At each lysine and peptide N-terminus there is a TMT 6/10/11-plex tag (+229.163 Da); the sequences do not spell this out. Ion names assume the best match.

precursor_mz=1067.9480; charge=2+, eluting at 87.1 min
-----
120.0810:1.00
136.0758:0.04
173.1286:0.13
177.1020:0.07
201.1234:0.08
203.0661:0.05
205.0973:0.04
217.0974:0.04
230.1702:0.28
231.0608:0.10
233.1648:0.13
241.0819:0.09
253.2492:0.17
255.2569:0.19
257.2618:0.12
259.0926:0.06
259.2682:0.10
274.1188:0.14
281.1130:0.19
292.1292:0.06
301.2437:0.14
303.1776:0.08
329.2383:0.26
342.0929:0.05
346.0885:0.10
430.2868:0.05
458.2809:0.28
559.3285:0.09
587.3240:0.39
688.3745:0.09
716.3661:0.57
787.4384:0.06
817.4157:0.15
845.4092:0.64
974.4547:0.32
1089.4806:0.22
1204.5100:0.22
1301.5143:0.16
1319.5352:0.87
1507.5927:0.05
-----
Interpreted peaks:
y2	281.1130
b1	329.2383
b2	458.2809
b3	587.3240
b4	716.3661
b5	845.4092
b6	974.4547
b7	1089.4806
b8	1204.5100
b9	1319.5352
b11	1507.5927
b9-H2O	1301.5143
a1	301.2437
a2	430.2868
a3	559.3285
a4	688.3745
a5	817.4157
internal-SL-CO	173.1286
internal-GF-CO	177.1020
internal-SL	201.1234
internal-DD-CO	203.0661
internal-GF	205.0973
internal-DD	231.0608
internal-EE-H2O	241.0819
internal-EE	259.0926
internal-GFS-H2O	274.1188
internal-GFS	292.1292
internal-DDD	346.0885
Imm-F	120.0810
cleaved tag	230.1702
Sequences that fit:
* VEEEEEDDDMGFSLFD, probability 0.99
PTMs: only the fixed ones | Elemental formula: C88[13C]4H132N17[15N]O38S | Mass error: +1.8 ppm | Share of listed intensity explained: 88% | Bonds covered: 11 of 15 | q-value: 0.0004 | Source protein: 60S acidic ribosomal protein P3 (KIW84_071542, A0A9D4ZW65) | Residues whose order the peaks leave open: M10-G11, F12-L14, F15-D16

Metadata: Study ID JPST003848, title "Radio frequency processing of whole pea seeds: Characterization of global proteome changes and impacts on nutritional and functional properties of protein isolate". Organism(s): Lathyrus oleraceus subsp. oleraceus. Experimental condition: material: seed protein isolate. Proteins were proteolysed with trypsin. Measurements were performed with Q Exactive as the instrument.